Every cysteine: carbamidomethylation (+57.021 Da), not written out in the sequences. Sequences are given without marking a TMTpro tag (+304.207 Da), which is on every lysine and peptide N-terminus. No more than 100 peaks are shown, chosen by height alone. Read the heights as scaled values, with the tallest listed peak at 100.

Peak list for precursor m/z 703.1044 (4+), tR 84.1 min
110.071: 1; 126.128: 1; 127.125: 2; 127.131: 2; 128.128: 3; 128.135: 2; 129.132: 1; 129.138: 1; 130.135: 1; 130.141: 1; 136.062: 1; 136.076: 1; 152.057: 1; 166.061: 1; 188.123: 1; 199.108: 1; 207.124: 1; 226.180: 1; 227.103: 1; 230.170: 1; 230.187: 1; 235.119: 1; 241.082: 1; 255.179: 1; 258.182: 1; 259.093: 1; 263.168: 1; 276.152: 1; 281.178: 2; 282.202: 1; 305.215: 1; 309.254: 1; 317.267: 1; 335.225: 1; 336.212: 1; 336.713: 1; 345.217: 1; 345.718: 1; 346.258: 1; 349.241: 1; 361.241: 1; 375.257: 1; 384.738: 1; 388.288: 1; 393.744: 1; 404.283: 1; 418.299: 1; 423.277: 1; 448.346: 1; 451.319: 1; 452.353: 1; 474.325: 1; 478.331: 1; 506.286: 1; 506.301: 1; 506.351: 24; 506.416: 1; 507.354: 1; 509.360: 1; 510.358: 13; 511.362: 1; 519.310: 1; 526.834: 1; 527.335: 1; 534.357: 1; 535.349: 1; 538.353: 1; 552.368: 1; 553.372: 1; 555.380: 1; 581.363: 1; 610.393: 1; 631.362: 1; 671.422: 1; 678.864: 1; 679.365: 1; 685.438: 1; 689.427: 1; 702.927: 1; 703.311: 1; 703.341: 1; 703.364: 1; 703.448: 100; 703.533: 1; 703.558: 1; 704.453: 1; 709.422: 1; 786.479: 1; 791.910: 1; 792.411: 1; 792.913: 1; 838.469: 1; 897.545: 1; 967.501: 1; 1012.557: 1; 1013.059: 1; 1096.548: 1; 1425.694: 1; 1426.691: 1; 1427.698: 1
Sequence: IYQEEEMPESGAGSEFNRK, fairly high
Formula: C109[13C]14H191N27[15N]4O41S | Mass error: -0.0 ppm | Explained intensity: 11% | Backbone bonds with an ion: 10 of 18 | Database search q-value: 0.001 | Protein match: General transcription factor IIF subunit 1 (GTF2F1, P35269) | Protein positions: 56-74 | Protein's organism: Homo sapiens | Precursor neutral mass: 2808.388 Da
Peak assignments: 128.128: reporter ion, 127.131: reporter ion, 128.135: reporter ion, 127.125: reporter ion, 130.141: reporter ion, 129.138: reporter ion, 129.132: reporter ion, 126.128: reporter ion, 130.135: reporter ion, 361.241: y3++, 418.299: b1, 451.319: y1, 791.910: y12++, 709.422: b3, 792.411: y12++ isotope, 581.363: b2, 305.215: cleaved tag, 838.469: b4, 136.076: imm(Y), 678.864: y10++, 967.501: b5, 679.365: y10++ isotope, 1096.548: b6, 792.913: y12++ 2nd isotope

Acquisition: Biological source: Homo sapiens. Digestion was done with trypsin. The peptide ions were fragmented by HCD; the mass spectrometer was Orbitrap Exploris 480.